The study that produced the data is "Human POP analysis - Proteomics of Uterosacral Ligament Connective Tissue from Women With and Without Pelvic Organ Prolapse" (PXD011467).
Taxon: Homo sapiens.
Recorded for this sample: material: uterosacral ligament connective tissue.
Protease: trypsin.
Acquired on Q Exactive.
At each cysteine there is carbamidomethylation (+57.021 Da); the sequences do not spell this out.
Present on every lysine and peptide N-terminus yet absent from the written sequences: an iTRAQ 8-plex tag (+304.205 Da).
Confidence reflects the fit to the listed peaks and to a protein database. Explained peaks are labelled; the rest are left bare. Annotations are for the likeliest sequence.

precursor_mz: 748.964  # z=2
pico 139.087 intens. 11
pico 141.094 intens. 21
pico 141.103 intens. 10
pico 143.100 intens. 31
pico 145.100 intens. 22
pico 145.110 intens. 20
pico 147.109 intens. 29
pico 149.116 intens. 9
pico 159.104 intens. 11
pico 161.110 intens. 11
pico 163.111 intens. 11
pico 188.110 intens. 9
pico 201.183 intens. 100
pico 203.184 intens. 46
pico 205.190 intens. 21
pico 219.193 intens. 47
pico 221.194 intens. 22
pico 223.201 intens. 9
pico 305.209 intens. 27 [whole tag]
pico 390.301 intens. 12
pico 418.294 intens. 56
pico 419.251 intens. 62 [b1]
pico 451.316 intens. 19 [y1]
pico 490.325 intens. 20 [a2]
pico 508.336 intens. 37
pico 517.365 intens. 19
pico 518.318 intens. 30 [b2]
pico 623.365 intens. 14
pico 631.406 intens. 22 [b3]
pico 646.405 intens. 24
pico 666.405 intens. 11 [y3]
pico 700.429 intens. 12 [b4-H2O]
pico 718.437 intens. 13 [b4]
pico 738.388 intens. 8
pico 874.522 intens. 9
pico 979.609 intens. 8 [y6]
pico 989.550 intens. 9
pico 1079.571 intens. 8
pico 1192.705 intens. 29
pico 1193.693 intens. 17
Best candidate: NVLSLTNK
ID confidence: 99%
Chemical formula: C52[13C]14H117N17[15N]2O19
Calculated mass: 1495.9184 Da
Explained intensity: 25%
Bonds covered: 6 of 7
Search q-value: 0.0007
Source protein: Integrin beta-1 (ITGB1, P05556)
Location: 221-228
Measured neutral mass: 1495.913 Da
Order not fixed by the main ion series: T6-N7